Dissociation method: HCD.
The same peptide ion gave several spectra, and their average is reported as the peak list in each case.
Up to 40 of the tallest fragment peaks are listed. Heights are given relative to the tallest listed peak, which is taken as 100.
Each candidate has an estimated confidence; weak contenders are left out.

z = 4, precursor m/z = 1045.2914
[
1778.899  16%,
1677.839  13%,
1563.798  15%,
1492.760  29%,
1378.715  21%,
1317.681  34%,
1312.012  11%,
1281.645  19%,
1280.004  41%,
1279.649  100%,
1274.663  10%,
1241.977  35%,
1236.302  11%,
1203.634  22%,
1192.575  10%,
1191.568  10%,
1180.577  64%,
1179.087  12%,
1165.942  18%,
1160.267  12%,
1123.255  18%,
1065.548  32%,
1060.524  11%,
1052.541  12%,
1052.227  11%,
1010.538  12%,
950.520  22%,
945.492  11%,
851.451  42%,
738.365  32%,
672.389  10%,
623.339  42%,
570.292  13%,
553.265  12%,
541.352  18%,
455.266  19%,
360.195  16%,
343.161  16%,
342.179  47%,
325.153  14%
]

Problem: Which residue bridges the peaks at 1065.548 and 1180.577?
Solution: Measured gap 115.029 versus residue mass 115.027: a match to aspartate (D).

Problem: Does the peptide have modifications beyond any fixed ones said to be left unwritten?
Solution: None to report.

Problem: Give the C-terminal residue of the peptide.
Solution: Arginine (R).

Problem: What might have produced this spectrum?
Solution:
1. NLNLDLQTLTEEAVRLYGDKLTNANVVDDVIDFMLGR, probability 99%

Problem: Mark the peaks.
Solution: b3-NH3 at 325.153, b3 at 342.179, internal NLD at 343.161, b4 at 455.266, b5-NH3 at 553.265, b5 at 570.292, y5 at 623.339, y6 at 738.365, y7 at 851.451, y8 at 950.520, y18²⁺ at 1010.538, y9 at 1065.548, y30³⁺ at 1123.255, y31³⁺ at 1165.942, y10 at 1180.577, y32³⁺ at 1203.634, y33³⁺ at 1241.977, y11 at 1279.649, y35³⁺ at 1317.681, y12 at 1378.715, y13 at 1492.760, y14 at 1563.798, y15 at 1677.839, y16 at 1778.899

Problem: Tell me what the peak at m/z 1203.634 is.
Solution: m/z 1203.634: y32³⁺, the last 32 residues (LQTLTEEAVRLYGDKLTNANVVDDVIDFMLGR), charge 3+.

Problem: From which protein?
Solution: Glycine--tRNA ligase beta subunit (glyS, P00961), residues 495 to 531.